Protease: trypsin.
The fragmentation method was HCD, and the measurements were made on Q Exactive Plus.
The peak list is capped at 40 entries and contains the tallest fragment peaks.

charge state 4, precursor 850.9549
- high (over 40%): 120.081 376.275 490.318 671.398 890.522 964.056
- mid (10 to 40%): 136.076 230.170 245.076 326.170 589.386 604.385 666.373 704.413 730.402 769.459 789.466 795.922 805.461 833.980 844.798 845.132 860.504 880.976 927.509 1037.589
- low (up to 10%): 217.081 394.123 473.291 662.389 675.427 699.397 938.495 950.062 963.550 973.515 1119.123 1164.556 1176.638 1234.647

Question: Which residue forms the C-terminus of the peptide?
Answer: Lysine [K].

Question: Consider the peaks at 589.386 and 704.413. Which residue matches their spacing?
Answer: A difference of 115.027 is observed; it matches aspartate (D), residue mass 115.027.

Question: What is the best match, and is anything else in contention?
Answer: [+229.1629]-LNAGGGLDGK[+229.1629]PVELFFYDDETDVNK[+229.1629]
Conf.: firm, 99%
Close rivals: none

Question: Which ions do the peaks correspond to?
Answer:
376.275 → y1
490.318 → y2
589.386 → y3
704.413 → y4
805.461 → y5
1164.556 → y8
699.397 → b6
927.509 → b8
671.398 → b10^2+
769.459 → b12^2+
833.980 → b13^2+
890.522 → b14^2+
964.056 → b15^2+
1037.589 → b16^2+
1119.123 → b17^2+
1176.638 → b18^2+
473.291 → y2-NH3
662.389 → b10-H2O^2+
217.081 → internal TD
245.076 → internal DE
326.170 → internal PVE
394.123 → internal YDD
120.081 → imm. F
136.076 → imm. Y
230.170 → intact tag
Probable co-eluting peptide: [+229.1629]-NK[+229.1629]LEEMQQMVANAIDK[+229.1629] (3+), giving y3 604.385, y4 675.427, y5 789.466, y6 860.504